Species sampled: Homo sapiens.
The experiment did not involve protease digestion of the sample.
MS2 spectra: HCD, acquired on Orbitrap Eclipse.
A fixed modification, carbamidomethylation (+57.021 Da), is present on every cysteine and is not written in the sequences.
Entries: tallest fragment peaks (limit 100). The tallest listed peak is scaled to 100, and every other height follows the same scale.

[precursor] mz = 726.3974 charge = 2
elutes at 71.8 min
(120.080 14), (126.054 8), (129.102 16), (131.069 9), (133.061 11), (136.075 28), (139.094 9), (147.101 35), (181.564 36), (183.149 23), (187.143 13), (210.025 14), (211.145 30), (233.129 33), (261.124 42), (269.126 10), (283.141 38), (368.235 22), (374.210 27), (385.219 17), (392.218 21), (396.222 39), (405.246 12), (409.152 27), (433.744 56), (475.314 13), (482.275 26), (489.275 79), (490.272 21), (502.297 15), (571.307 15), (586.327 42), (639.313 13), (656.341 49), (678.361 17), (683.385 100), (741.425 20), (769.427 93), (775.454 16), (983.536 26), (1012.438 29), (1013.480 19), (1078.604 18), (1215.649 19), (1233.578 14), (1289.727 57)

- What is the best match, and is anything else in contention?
  1. PYLPGQLPPPPLY	very strong

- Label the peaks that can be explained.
  immonium Y 136.075, internal LP-CO 183.149, internal LP 211.145, a2 233.129, b2 261.124, internal PGQ 283.141, b3 374.210, y3 392.218, y4 489.275, y5 586.327, b6-NH3 639.313, b6 656.341, y6 683.385, b7 769.427, y10 1078.604